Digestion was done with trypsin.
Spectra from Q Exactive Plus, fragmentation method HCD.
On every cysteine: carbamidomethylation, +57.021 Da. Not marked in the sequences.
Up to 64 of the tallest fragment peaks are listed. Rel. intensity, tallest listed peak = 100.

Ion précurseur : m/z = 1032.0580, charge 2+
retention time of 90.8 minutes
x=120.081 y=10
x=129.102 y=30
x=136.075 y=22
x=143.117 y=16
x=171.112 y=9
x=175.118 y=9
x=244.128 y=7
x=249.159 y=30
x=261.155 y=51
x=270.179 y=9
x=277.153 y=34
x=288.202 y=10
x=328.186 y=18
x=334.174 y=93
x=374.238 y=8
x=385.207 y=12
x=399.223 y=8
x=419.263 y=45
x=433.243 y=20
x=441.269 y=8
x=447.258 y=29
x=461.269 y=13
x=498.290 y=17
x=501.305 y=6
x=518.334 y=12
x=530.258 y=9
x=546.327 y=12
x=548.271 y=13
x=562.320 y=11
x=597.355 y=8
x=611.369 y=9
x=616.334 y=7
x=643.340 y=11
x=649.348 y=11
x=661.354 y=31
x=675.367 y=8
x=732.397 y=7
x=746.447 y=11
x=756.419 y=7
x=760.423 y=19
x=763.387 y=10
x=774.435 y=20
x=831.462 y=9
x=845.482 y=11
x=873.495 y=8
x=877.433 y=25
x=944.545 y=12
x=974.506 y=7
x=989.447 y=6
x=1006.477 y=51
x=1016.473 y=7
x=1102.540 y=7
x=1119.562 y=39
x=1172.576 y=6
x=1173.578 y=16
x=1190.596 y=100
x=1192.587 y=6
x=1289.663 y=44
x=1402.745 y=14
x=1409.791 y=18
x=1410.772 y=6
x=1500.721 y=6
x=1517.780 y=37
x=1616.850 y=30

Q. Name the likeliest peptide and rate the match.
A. LYGIVDLVAIENNSTSIKN
Estimated probability: 0.99
Other candidates: none found

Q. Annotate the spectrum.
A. {"136.075": "Imm-Y", "143.117": "internal GI-28", "171.112": "internal GI", "244.128": "y2-17", "249.159": "a2", "261.155": "y2", "270.179": "internal GIV", "277.153": "b2", "328.186": "internal IVD", "334.174": "b3", "374.238": "y3", "385.207": "internal GIVD", "399.223": "internal DLVA", "419.263": "a4", "433.243": "internal YGIV", "441.269": "internal IVDL", "447.258": "b4", "461.269": "y4", "518.334": "a5", "546.327": "b5", "562.320": "y5", "643.340": "b6-18", "649.348": "y6", "661.354": "b6", "756.419": "b7-18", "763.387": "y7", "774.435": "b7", "873.495": "b8", "877.433": "y8", "944.545": "b9", "989.447": "y9-17", "1006.477": "y9", "1102.540": "y10-17", "1119.562": "y10", "1172.576": "y11-18", "1173.578": "y11-17", "1190.596": "y11", "1289.663": "y12", "1402.745": "y13", "1517.780": "y14", "1616.850": "y15"}

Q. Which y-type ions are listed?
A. y2, y3, y4, y5, y6, y7, y8, y9, y10, y11, y12, y13, y14 and y15.

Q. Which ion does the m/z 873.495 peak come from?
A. m/z 873.495 is labelled b8, which refers to the first 8 residues (LYGIVDLV), charge 1+.

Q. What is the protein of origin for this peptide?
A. ATP-dependent Clp protease proteolytic subunit (clpP, A0A2Z6DT75), residues 186 to 204 (shared; other genes: 1).

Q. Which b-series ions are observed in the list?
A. b2, b3, b4, b5, b6, b7, b8 and b9.